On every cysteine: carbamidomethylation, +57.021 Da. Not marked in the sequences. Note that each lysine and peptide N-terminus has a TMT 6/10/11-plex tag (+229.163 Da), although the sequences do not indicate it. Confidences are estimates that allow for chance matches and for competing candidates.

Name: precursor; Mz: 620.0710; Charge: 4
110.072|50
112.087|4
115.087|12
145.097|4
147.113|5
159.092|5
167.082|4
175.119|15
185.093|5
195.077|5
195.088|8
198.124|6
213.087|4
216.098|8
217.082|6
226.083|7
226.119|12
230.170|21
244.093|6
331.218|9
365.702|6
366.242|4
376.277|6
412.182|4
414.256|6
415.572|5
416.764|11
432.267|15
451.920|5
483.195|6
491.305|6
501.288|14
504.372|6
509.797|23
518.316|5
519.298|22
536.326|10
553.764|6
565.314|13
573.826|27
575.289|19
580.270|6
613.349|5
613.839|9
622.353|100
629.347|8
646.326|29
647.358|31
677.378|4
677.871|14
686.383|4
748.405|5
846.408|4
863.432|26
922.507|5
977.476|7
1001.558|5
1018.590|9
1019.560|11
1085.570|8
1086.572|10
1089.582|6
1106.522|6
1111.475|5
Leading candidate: TTSQTDNEQPQGETAQKR - high, 99%
PTMs: only the fixed ones; Calculated mass: 2476.2560 Da; Precursor error: -0.4 ppm; Bond coverage: 14 of 17; From protein: LD30155p (lost, Q9VN21); Species: Drosophila melanogaster; Order not shown by the fragments: G12-E13, A15-K17
Peak annotations:
110.072|50 (?)
112.087|4 (immonium R-NH3)
115.087|12 (?)
145.097|4 (?)
147.113|5 (?)
159.092|5 (?)
167.082|4 (?)
175.119|15 (y1)
185.093|5 (?)
195.077|5 (?)
195.088|8 (?)
198.124|6 (internal-QP-CO)
213.087|4 (?)
216.098|8 (internal-SQ)
217.082|6 (internal-TD)
226.083|7 (internal-NE-H2O)
226.119|12 (internal-QP)
230.170|21 (whole tag)
244.093|6 (internal-NE)
331.218|9 (b1)
365.702|6 (?)
366.242|4 (y4^2)
376.277|6 (?)
412.182|4 (internal-PQGE)
414.256|6 (b2-H2O)
415.572|5 (?)
416.764|11 (y5^2)
432.267|15 (b2)
451.920|5 (?)
483.195|6 (?)
491.305|6 (a3)
501.288|14 (b3-H2O)
504.372|6 (?)
509.797|23 (y7^2)
518.316|5 (?)
519.298|22 (b3)
536.326|10 (?)
553.764|6 (?)
565.314|13 (y8-NH3^2)
573.826|27 (y8^2)
575.289|19 (?)
580.270|6 (?)
613.349|5 (y9-H2O^2)
613.839|9 (y9-NH3^2)
622.353|100 (y9^2)
629.347|8 (b4-H2O)
646.326|29 (?)
647.358|31 (b4)
677.378|4 (y10-H2O^2)
677.871|14 (y10-NH3^2)
686.383|4 (y10^2)
748.405|5 (b5)
846.408|4 (b6-NH3)
863.432|26 (b6)
922.507|5 (?)
977.476|7 (b7)
1001.558|5 (y7-NH3)
1018.590|9 (y7)
1019.560|11 (?)
1085.570|8 (?)
1086.572|10 (?)
1089.582|6 (?)
1106.522|6 (b8)
1111.475|5 (?)

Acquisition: Sample origin: Drosophila melanogaster. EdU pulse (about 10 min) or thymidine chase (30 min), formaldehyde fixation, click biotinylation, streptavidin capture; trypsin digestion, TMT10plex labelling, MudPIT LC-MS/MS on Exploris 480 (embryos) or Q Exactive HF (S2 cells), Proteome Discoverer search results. The sample: extract: iPOND streptavidin pull-down of EdU-labelled nascent chromatin; multiplexed conditions: EdU pulse and thymidine chase replicates. The protease here was trypsin. The fragments were produced by HCD.